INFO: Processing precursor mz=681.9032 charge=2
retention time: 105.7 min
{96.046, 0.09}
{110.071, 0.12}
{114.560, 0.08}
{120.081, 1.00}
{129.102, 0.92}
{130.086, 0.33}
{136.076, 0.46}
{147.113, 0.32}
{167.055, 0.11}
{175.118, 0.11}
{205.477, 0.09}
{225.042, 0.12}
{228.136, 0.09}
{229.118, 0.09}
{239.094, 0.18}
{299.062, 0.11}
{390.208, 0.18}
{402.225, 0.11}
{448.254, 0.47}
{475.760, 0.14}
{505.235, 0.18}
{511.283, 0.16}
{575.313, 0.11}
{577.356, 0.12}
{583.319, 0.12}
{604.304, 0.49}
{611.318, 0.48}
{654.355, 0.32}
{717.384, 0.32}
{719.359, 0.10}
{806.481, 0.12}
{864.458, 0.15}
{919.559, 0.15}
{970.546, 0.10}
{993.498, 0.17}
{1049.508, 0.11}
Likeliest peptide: KTDVINVSIFVK, probability 90%
Formula: C63H107N15O18
Calculated mass: 1361.7919 Da
Mass error: -0.0 ppm
Cleavages seen: 4 of 11
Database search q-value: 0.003
From protein: Acetyl-CoA carboxylase (pod-2, H2L0M0)
Protein positions: 1184-1195
Organism: Caenorhabditis elegans
Residues whose order the peaks leave open: K1-V4, N6-I9, F10-V11
Annotated peaks: imm. F 120.081, y1-H2O 129.102, y1-NH3 130.086, y1 147.113, b6-NH3 654.355, y8 919.559, y7 806.481, b9 970.546

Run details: organism=Caenorhabditis elegans. Sample conditions: material: whole animals, neuronal proteins labelled by TurboID; genotype: pan-neuronal pkc-1(A160E) gain of function; pan-neuronal TurboID; time: young adult; extract: streptavidin-enriched proteins, total peptides. Digest: trypsin. The measurements used Q Exactive HF as the mass spectrometer and HCD for fragmentation.